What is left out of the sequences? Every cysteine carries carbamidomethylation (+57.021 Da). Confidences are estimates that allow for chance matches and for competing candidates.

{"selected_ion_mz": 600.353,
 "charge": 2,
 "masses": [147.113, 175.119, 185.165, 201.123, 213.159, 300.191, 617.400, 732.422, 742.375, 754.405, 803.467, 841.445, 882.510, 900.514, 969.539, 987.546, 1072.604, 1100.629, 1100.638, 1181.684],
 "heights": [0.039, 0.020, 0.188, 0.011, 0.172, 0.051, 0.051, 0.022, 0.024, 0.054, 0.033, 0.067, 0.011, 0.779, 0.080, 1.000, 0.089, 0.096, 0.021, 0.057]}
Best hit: VLSPADK(me2)TNVK (fairly confident)
PTMs: dimethylation on K7
Elemental formula: C53H94N14O17
Calculated mass: 1198.6921 Da
Explained intensity: 88%
Bond coverage: 7 of 10
Source protein: Hemoglobin subunit alpha (HBA1, P69905)
Protein's organism: Homo sapiens
Observed mass: 1198.691 Da
Order taken from the database: K7-V10
Ion assignments: 987.546: y9; 900.514: y8; 185.165: a2; 213.159: b2; 1100.629: y10; 969.539: y9-18; 617.400: y5; 300.191: b3; 147.113: y1; 803.467: y7; 732.422: y6; 201.123: internal-LS; 882.510: y8-18

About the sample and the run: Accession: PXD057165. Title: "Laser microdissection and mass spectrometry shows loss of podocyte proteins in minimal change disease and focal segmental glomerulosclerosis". Source species: Homo sapiens. The proteins had been digested by trypsin. What were the spectra measured on? Q Exactive.